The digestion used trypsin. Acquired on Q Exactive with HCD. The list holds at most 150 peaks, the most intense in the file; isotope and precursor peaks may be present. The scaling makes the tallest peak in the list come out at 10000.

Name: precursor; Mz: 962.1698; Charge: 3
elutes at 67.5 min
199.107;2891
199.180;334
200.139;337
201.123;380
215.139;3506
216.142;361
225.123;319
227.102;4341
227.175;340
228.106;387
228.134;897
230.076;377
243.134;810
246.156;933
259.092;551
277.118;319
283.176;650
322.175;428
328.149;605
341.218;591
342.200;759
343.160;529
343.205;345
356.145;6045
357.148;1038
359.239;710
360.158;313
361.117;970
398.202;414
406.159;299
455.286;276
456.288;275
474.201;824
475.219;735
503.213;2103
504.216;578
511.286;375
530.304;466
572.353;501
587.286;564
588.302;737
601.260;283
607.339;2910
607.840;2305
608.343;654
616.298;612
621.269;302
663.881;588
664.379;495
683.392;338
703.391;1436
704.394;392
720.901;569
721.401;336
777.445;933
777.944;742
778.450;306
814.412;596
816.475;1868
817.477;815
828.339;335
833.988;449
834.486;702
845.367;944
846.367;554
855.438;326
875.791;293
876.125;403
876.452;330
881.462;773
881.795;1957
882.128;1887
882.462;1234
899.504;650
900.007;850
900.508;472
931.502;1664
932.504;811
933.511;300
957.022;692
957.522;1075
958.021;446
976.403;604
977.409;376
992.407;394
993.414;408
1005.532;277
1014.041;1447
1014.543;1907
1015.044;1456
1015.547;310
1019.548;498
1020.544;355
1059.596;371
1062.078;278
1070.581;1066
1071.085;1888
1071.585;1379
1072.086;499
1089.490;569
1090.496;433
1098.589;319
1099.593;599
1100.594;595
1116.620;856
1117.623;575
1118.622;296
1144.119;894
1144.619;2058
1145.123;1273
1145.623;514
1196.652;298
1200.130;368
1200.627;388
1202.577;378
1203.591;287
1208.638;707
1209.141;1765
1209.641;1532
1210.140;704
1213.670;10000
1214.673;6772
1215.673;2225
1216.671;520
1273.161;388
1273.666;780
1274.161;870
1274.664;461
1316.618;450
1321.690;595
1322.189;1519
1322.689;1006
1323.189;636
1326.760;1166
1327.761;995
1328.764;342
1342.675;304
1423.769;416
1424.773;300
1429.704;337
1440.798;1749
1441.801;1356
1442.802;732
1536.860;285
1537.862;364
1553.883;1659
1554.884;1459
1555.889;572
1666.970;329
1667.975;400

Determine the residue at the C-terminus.
Arginine, written R.

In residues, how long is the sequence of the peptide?
Residue count: 25.

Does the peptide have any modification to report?
The answer is no.

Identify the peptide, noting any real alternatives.
ELPEEFLNDMILNLPGKDIMNVLAR
Confidence: firm

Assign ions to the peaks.
internal PE-CO = 199.107, internal IL-CO = 199.180, internal LN-CO = 200.139, a2 = 215.139, a2 iso1 = 216.142, b2-H2O = 225.123, internal PE = 227.102, internal IL = 227.175, internal PE iso1 = 228.106, internal LN = 228.134, internal ND = 230.076, b2 = 243.134, y2 = 246.156, internal EE = 259.092, internal EF = 277.118, internal PGK = 283.176, b3-H2O = 322.175, internal ILN = 341.218, internal LND = 343.160, internal PEE = 356.145, internal PEE iso1 = 357.148, y3 = 359.239, internal DMI = 360.158, internal NDM = 361.117, internal PGKD = 398.202, internal EEF = 406.159, internal LNDM = 474.201, internal PEEF = 503.213, internal PEEF iso1 = 504.216, internal PGKDI = 511.286, y9^2 = 530.304, y5 = 572.353, y11^2 = 607.339, y11^2 iso1 = 607.840, y11^2 iso2 = 608.343, internal PEEFL = 616.298, y12^2 = 663.881, y12^2 iso1 = 664.379, y6 = 703.391, y6 iso1 = 704.394, y13^2 = 720.901, y13^2 iso1 = 721.401, y14^2 = 777.445, y14^2 iso1 = 777.944, y14^2 iso2 = 778.450, y7 = 816.475, y7 iso1 = 817.477, y15^2 = 833.988, y15^2 iso1 = 834.486, y23^3 = 881.462, y23^3 iso1 = 881.795, y23^3 iso2 = 882.128, y23^3 iso3 = 882.462, y16^2 = 899.504, y16^2 iso1 = 900.007, y16^2 iso2 = 900.508, y8 = 931.502, y8 iso1 = 932.504, y8 iso2 = 933.511, y17^2 = 957.022, y17^2 iso1 = 957.522, y17^2 iso2 = 958.021, y18-NH3^2 = 1005.532, y18^2 = 1014.041, y18^2 iso1 = 1014.543, y18^2 iso2 = 1015.044, y18^2 iso3 = 1015.547, y9 = 1059.596, y19-NH3^2 = 1062.078, y19^2 = 1070.581, y19^2 iso1 = 1071.085, y19^2 iso2 = 1071.585, y19^2 iso3 = 1072.086, y10-NH3 = 1099.593, y10-NH3 iso1 = 1100.594, y10 = 1116.620, y10 iso1 = 1117.623, y10 iso2 = 1118.622, y20^2 = 1144.119, y20^2 iso1 = 1144.619, y20^2 iso2 = 1145.123, y20^2 iso3 = 1145.623, y11-NH3 = 1196.652, y21-NH3^2 = 1200.130, y21-NH3^2 iso1 = 1200.627, y21^2 = 1208.638, y21^2 iso1 = 1209.141, y21^2 iso2 = 1209.641, y21^2 iso3 = 1210.140, y11 = 1213.670, y11 iso1 = 1214.673, y11 iso2 = 1215.673, y11 iso3 = 1216.671, y22^2 = 1273.161, y22^2 iso1 = 1273.666, y22^2 iso2 = 1274.161, y22^2 iso3 = 1274.664, y23^2 = 1321.690, y23^2 iso1 = 1322.189, y23^2 iso2 = 1322.689, y23^2 iso3 = 1323.189, y12 = 1326.760, y12 iso1 = 1327.761, y12 iso2 = 1328.764, y13-NH3 = 1423.769, y13-NH3 iso1 = 1424.773, y13 = 1440.798, y13 iso1 = 1441.801, y13 iso2 = 1442.802, y14-NH3 = 1536.860, y14-NH3 iso1 = 1537.862, y14 = 1553.883, y14 iso1 = 1554.884, y14 iso2 = 1555.889, y15 = 1666.970, y15 iso1 = 1667.975